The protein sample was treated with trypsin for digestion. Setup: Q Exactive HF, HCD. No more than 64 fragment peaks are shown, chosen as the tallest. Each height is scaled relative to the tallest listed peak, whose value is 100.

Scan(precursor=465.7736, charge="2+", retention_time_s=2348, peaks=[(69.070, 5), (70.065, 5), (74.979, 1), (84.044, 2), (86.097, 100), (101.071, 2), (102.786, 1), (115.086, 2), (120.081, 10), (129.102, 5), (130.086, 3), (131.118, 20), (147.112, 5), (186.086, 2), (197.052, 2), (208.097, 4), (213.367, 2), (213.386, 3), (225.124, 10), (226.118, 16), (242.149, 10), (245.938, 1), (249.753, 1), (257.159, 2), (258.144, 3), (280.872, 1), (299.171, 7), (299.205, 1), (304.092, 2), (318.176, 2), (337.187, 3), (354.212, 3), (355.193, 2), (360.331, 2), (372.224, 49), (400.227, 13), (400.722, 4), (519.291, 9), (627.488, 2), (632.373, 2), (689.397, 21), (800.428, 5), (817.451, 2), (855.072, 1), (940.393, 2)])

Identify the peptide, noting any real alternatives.
IQGLFPQK
Reliability: 99%

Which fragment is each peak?
86.10: L/I immonium
372.22: y3
689.40: y6
226.12: PQ internal
120.08: F immonium
242.15: b2
225.12: b2-NH3
519.29: y4
299.17: b3
147.11: y1
800.43: y7-NH3
70.07: P immonium
129.10: y1-H2O
400.72: y7-NH3²⁺
258.14: y2-NH3
130.09: y1-NH3
354.21: y3-H2O
101.07: Q immonium
84.04: Q-NH3 immonium
355.19: y3-NH3
632.37: y5
257.16: y2-H2O
817.45: y7
186.09: QG internal

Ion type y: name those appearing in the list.
y1, y3, y4, y5, y6 and y7.

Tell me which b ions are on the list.
b2 and b3.

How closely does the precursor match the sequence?
Compared with the calculated m/z (465.7740), the error amounts to -0.9 ppm.